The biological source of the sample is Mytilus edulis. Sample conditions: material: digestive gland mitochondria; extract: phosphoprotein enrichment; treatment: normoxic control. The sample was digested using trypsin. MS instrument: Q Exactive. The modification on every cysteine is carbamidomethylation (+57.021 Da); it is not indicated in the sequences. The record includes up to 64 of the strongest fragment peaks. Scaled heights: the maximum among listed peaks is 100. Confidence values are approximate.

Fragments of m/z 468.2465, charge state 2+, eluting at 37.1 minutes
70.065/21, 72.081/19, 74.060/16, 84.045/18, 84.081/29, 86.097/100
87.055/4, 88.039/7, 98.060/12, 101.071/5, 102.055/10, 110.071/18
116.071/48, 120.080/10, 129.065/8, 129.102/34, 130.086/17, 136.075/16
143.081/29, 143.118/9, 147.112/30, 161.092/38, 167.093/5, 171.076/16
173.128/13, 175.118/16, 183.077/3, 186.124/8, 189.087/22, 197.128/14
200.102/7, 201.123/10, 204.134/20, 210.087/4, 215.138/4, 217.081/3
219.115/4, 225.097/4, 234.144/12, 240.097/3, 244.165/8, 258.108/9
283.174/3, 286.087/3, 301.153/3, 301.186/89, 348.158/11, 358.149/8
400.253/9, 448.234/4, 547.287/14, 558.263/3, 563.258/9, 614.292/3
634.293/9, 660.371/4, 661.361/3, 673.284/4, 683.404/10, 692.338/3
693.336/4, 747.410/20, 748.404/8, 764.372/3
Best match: STSLM(ox)VPGK
Estimated confidence: 0.99
Mods: oxidation on M5; Theoretical neutral mass: 934.4794 Da; Error: -1.0 ppm; Intensity explained: 64%; Cleavages seen: 7 of 8; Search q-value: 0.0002
Annotation: 86.097 is immonium L/I | 301.186 is y3 | 161.092 is a2 | 129.102 is y1-H2O | 147.112 is y1 | 84.081 is immonium K-NH3 | 189.087 is b2 | 70.065 is immonium P | 204.134 is y2 | 747.410 is y7 | 72.081 is immonium V | 130.086 is y1-NH3 | 74.060 is immonium T | 171.076 is b2-H2O | 547.287 is y5 | 197.128 is int VP | 173.128 is int SL-CO | 348.158 is int SLM(ox) | 683.404 is y7-CH4SO | 201.123 is int SL | 400.253 is y4 | 258.108 is b3-H2O | 186.124 is y2-H2O | 660.371 is y6 | 283.174 is y3-H2O